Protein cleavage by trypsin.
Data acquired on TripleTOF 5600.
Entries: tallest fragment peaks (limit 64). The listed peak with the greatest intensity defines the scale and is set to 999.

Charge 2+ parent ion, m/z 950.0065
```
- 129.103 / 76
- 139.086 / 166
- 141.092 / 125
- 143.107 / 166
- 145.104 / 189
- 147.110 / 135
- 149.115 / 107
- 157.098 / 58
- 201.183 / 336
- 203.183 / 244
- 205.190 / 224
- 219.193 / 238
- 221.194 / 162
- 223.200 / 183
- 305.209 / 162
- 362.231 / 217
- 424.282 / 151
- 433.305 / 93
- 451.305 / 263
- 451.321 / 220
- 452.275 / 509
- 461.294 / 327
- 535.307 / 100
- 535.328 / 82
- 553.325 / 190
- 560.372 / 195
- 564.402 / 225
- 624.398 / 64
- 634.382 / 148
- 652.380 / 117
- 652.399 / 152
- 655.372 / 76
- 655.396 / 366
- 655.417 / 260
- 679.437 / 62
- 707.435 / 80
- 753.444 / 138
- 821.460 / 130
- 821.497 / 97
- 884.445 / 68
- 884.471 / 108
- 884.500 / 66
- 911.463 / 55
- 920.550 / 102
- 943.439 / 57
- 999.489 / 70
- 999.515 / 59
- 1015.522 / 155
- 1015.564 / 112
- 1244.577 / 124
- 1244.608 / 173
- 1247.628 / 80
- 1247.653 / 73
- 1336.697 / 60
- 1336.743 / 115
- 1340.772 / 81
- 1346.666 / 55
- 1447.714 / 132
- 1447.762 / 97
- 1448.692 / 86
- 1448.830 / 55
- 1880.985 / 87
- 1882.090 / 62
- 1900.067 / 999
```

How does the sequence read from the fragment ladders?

Taking the precursor at m/z 950.0065 with its charge of 2+, we get a neutral mass of 1897.998 Da.

The y series is read from the C-terminus and starts from water plus a proton (19.018):
y1 451.321: +432.303 = K(+304.21)
y3 655.417: +204.096 = perhaps F + G (order unknown)
y5 884.471: +229.054 = perhaps D + N (order unknown)
y6 999.515: +115.044 = D
y8 1247.628: +248.113 = perhaps F + T (order unknown)
Going from the last y ion to the whole peptide (MH+): 651.38 = residues left unassigned

b ladder from the N-terminus, baseline proton = 1.007:
b1 452.275: +451.268 = F with the terminal +304.21
b2 553.325: +101.050 = T
b3 652.399: +99.074 = V
b4 753.444: +101.045 = T
b6 1015.522: +262.078 = perhaps D + F, or D + M(+15.99), or M + M (order unknown)
b8 1244.608: +229.086 = perhaps D + N (order unknown)
b10 1448.692: +204.084 = perhaps F + G (order unknown)
What remains between the final b ion and the whole peptide (MH+, less water)? 432.30 = K(+304.21)

Across the two ladders, b 753.444 to the complement of y 999.515: 147.05 = F

That gives (itraq8)-FTVTFD<229.086><204.084>K(itraq8); these steps do not settle the rest.

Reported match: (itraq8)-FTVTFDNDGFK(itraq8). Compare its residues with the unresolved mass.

- ND: calculated 229.070, observed 229.086
- GF: calculated 204.090, observed 204.084
Calculated mass 1898.004 Da; observed 1897.998 Da.

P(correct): 99%
Interpreted peaks: 452.275 b1, 655.417 y3, 451.321 y1, 553.325 b2, 1244.608 b8, 1015.522 b6, 652.399 b3, 424.282 a1, 634.382 b3-H2O, 753.444 b4, 1447.714 y10, 884.471 y5, 433.305 y1-H2O, 1448.692 b10, 535.328 b2-H2O, 1247.628 y8, 624.398 a3, 999.515 y6, 1346.666 y9
Looks chimeric with: (itraq8)-GVVFNVTTVDLK(itraq8), 2+, precursor 950.56. Ions: 560.372 b3, 564.402 y2, 707.435 b4, 920.550 b6, 1336.743 b10, 1340.772 y9